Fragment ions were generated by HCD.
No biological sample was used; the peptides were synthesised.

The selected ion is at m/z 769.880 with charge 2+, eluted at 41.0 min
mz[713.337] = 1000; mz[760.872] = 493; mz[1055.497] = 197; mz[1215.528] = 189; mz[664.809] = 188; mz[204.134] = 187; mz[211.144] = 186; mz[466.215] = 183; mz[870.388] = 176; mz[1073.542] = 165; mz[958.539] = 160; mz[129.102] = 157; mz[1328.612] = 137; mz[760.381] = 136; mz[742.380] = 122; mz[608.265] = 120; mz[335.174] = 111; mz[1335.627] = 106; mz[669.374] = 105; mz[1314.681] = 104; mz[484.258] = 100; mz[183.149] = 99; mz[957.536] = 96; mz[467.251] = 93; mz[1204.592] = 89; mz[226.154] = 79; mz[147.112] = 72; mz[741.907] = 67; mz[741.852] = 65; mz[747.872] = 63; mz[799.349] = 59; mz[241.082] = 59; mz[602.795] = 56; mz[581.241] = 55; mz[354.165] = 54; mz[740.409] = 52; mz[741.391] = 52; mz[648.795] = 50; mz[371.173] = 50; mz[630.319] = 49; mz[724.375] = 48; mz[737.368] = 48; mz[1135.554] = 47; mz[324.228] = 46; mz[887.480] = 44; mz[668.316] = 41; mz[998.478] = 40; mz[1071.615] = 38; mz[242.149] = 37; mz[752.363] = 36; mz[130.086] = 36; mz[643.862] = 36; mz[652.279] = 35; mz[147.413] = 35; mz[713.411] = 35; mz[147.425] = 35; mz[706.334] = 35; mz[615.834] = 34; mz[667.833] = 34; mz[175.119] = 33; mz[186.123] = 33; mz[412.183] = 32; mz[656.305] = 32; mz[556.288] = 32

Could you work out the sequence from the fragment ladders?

From precursor m/z 769.880 and charge 2+, the neutral mass comes to 1537.745 Da.

y-ion series, C-terminus onward, starting at 19.018 (water plus a proton):
y1 147.112: +128.094 = K
y2 204.134: +57.022 = G
y3 335.174: +131.040 = M
y4 466.215: +131.041 = M
y5 581.241: +115.026 = D
y6 652.279: +71.038 = A
y7 799.349: +147.070 = F
y8 870.388: +71.039 = A
y9 998.478: +128.090 = K
y10 1055.497: +57.019 = G
y11 1215.528: +160.031 = C(+57.02)
y12 1328.612: +113.084 = L/I
MH+ - last y ion: 210.14 = a mass that would fit L/I + P

b series, N-terminal residue first, counted from a proton (1.007):
b2 211.144: +210.137 = a mass that would fit L/I + P
b3 324.228: +113.084 = L/I
b4 484.258: +160.030 = C(+57.02)
b6 669.374: +185.116 = a mass that would fit G + K
b7 740.409: +71.035 = A
b8 887.480: +147.071 = F
b? 1073.542: +186.062 = a mass that would fit W, or A + D, or E + G
b? 1204.592: +131.050 = M
b? 1335.627: +131.035 = M
End of the b ladder to MH+ - H2O: 185.12 = a mass that would fit G + K

What the steps support is [210.137]LC(cam)GKAFADMMGK; they leave the rest open. L is written for L/I.

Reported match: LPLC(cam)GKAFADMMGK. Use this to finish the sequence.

210.137 Da is LP, whose residues add up to 210.137.
Calculated mass 1537.746 Da; observed 1537.745 Da.

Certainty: confident
Labelled peaks: 713.337 y13^2, 760.872 p-H2O^2, 1055.497 y10, 1215.528 y11, 664.809 y12^2, 204.134 y2, 211.144 b2, 466.215 y4, 870.388 y8, 1073.542 b10, 129.102 y1-H2O, 1328.612 y12, 608.265 y11^2, 335.174 y3, 1335.627 b12, 669.374 b6, 484.258 b4, 183.149 a2, 1204.592 b11, 147.112 y1, 799.349 y7, 602.795 b11^2, 581.241 y5, 740.409 b7, 371.173 internal-PLC(cam), 324.228 b3, 887.480 b8, 668.316 b12^2, 998.478 y9, 130.086 y1-NH3, 652.279 y6, 186.123 y2-H2O, 556.288 internal-PLC(cam)GK